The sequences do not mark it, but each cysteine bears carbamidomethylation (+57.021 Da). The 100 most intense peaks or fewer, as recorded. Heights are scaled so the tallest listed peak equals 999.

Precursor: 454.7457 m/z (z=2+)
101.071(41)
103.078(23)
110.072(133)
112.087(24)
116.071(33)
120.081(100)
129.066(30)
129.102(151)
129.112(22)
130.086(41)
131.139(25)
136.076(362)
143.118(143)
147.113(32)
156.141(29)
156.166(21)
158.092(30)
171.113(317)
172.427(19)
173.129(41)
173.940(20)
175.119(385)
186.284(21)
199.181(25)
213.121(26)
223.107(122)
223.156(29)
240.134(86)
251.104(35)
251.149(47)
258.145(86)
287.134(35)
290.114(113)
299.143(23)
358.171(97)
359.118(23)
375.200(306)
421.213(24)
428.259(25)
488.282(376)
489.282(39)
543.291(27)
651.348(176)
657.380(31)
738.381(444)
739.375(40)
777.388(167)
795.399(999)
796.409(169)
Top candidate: IGSYLAER
P(correct): 0.99
Mods: none
Chemical formula: C40H65N11O13
Theoretical neutral mass: 907.4763 Da
Protein match: Protein EFR3 homolog A (EFR3A, Q14156)
Species: Homo sapiens
Observed mass: 907.477 Da
Peak labels: 112.09 imm(R-17), 129.11 imm(R), 136.08 imm(Y), 143.12 a2, 158.09 y1-17, 171.11 b2, 175.12 y1, 223.11 int SY-28, 240.13 b3-18, 251.10 int SY, 258.15 b3, 287.13 y2-17, 358.17 y3-17, 375.20 y3, 421.21 b4, 488.28 y4, 489.28 y4 13C, 651.35 y5, 738.38 y6, 777.39 y7-18, 795.40 y7, 796.41 y7 13C

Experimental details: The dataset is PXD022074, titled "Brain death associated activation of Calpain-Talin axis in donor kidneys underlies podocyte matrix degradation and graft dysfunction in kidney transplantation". The sample comes from Homo sapiens. Conditions of this sample: run type: fraction series; material: kidney cortex biopsy, pooled; fraction: gel slice 08. The sample was digested using trypsin. Acquisition was done on Q Exactive HF.